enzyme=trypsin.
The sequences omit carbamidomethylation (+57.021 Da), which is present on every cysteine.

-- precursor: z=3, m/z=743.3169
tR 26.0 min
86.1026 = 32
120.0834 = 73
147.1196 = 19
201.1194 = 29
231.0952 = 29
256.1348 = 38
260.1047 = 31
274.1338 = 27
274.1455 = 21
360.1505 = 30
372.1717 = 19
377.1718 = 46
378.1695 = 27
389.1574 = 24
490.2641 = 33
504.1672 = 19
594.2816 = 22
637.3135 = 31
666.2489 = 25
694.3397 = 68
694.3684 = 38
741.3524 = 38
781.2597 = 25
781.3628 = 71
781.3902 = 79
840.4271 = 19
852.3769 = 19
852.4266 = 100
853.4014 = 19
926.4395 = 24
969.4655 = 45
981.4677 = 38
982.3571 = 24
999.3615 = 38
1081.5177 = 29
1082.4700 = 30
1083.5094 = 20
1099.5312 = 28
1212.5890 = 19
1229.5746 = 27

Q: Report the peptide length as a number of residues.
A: It contains 19 residues.

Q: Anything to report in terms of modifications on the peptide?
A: The answer is no.

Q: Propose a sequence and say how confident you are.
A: MQENYDAFFTEASGFLSDR
ID confidence: 99%
Alternative assignments: none

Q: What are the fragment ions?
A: imm. F 120.0834, int(TE) 231.0952, b_2 260.1047, y_3-NH3 360.1505, y_3 377.1718, y_4 490.2641, b_5 666.2489, y_6 694.3397, y_7 781.3902, y_8 852.4266, y_9 981.4677, b_8-NH3 982.3571, y_11 1229.5746

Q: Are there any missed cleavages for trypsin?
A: Zero missed sites.

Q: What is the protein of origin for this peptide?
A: D-lactate dehydrogenase (cytochrome) (HG562_05985, A0AAE7P8G0, Helicobacter pylori), residues 1 to 19.

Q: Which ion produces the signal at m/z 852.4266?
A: The peak at m/z 852.4266 belongs to y_8, i.e. the last 8 residues (ASGFLSDR), charge 1+.